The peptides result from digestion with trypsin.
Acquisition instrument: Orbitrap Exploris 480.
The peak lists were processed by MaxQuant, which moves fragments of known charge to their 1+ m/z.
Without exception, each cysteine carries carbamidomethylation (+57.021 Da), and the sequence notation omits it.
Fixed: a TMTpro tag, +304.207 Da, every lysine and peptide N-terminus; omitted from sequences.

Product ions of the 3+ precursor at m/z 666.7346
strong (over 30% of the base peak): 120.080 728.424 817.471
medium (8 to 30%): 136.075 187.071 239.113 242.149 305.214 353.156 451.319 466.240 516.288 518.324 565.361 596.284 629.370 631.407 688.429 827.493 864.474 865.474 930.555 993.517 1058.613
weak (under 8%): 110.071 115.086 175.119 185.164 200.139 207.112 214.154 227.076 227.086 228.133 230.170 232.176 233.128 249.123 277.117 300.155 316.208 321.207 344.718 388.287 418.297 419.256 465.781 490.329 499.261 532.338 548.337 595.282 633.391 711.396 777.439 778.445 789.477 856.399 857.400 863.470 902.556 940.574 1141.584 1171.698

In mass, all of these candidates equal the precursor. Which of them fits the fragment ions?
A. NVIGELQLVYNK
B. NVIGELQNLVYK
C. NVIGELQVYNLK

Candidate A: NVIGELQLVYNK. b and y ions that find a matching peak: 13 for A, 9 for B and 9 for C.

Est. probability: 0.99
Peak annotations: Imm-Y 136.075, int GE 187.071, int LQ-CO 214.154, int LQ 242.149, int IGE 300.155, cleaved tag 305.214, b1+ 419.256, y1+ 451.319, a2+ 490.329, b2+ 518.324, y2-NH3+ 548.337, y2+ 565.361, b3+ 631.407, b4+ 688.429, y3-NH3+ 711.396, y3+ 728.424, a5+ 789.477, b5+ 817.471, y4+ 827.493, a6+ 902.556, b6+ 930.555, y5+ 940.574, b7+ 1058.613, b8+ 1171.698